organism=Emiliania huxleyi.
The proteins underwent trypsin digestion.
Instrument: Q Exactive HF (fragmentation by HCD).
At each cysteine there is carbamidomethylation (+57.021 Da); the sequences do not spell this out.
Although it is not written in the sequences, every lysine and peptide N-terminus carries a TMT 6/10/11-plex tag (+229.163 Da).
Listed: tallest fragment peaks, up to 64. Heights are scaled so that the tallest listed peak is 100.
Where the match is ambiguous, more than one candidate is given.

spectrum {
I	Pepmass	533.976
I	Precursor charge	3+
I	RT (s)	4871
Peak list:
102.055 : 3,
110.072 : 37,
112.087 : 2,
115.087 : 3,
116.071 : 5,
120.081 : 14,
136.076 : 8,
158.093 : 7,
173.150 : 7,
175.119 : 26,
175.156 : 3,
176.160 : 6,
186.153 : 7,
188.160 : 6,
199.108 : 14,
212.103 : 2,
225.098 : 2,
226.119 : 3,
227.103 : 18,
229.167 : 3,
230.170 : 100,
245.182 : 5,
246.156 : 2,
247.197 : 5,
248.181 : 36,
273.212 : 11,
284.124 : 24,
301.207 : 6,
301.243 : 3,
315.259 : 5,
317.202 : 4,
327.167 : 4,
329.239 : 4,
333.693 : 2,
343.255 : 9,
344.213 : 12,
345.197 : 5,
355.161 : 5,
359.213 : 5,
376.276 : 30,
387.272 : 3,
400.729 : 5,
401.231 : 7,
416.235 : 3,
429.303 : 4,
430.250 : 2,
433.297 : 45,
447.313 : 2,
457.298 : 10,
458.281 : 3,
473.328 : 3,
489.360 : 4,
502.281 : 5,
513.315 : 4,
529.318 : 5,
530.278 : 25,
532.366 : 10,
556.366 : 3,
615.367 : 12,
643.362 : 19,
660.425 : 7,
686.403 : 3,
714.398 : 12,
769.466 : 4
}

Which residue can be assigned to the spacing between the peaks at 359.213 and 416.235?
The gap comes to 57.022. The residue that fits is glycine (G), residue mass 57.021.

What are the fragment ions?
{"230.17": "whole tag", "433.30": "y2", "376.28": "y1", "530.28": "b3", "284.12": "internal PEG", "643.36": "b4", "714.40": "b5", "615.37": "a4", "532.37": "y3", "660.43": "y5", "359.21": "b1", "355.16": "internal APEG", "502.28": "a3", "416.24": "b2", "102.06": "immonium E", "686.40": "a5"}

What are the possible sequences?
EGNLAPEGAVGK (very strong, 99%)

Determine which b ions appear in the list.
b1, b2, b3, b4 and b5.

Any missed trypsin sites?
Count: 0.

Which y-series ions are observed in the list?
y1, y2, y3 and y5.

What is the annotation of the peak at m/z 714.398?
m/z 714.398: b5, the first 5 residues (EGNLA), charge 1+.